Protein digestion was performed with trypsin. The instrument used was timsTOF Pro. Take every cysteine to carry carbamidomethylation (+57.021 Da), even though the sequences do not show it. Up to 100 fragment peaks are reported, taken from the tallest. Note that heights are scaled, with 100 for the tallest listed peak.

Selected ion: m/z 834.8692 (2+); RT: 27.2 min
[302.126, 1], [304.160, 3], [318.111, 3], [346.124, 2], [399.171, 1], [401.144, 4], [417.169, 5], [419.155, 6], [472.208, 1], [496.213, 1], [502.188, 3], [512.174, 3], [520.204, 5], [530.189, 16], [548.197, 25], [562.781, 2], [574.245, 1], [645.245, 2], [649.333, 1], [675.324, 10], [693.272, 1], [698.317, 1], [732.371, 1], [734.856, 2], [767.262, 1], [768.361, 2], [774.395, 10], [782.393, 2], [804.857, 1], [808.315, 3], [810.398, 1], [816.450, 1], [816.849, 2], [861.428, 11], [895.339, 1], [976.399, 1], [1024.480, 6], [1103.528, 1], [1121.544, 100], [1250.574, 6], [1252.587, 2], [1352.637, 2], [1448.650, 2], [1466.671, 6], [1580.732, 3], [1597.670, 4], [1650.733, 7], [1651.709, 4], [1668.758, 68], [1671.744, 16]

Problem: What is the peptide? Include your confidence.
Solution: AMDTEPYSVEEIER
Confidence: 0.99

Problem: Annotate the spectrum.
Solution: 304.16 (y2), 318.11 (b3), 346.12 (DTE internal), 401.14 (b4-H2O), 419.16 (b4), 520.20 (a5), 530.19 (b5-H2O), 548.20 (b5), 645.25 (b6), 675.32 (y5), 774.40 (y6), 808.32 (b7), 861.43 (y7), 895.34 (b8), 976.40 (b9-H2O), 1024.48 (y8), 1103.53 (y9-H2O), 1121.54 (y9), 1250.57 (y10), 1448.65 (y12-H2O), 1466.67 (y12), 1597.67 (y13)

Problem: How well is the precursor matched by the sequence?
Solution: Since the calculated m/z is 834.8747, the error works out to -6.6 ppm.

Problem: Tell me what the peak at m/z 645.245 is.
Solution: The peak at m/z 645.245 is the ion b6, which here means the first 6 residues (AMDTEP), charge 1+.

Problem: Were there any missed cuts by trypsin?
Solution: Missed sites: 0.